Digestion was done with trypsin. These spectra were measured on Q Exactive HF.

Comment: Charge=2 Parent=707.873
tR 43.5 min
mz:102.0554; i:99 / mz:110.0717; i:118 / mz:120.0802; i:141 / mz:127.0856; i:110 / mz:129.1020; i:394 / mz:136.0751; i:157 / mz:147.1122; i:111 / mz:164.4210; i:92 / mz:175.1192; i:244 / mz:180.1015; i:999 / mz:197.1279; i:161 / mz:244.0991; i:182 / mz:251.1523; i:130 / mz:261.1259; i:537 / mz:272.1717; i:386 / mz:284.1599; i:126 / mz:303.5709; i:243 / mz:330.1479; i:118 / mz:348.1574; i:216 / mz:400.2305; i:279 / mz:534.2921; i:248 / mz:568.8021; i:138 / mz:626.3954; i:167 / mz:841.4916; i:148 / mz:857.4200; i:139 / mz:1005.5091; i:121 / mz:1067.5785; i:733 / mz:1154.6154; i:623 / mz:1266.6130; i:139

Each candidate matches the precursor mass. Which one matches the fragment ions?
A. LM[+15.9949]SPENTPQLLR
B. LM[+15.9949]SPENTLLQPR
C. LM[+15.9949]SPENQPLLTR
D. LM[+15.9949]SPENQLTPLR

B

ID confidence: confident
Fragment annotation: 102.0554 is E immonium; 175.1192 is y1+; 197.1279 is b2-CH4SO+; 261.1259 is b2+; 272.1717 is y2+; 284.1599 is b3-CH4SO+; 330.1479 is b3-H2O+; 348.1574 is b3+; 400.2305 is y3+; 534.2921 is y9++; 568.8021 is y10-H2O++; 626.3954 is y5+; 841.4916 is y7+; 1067.5785 is y9+; 1154.6154 is y10+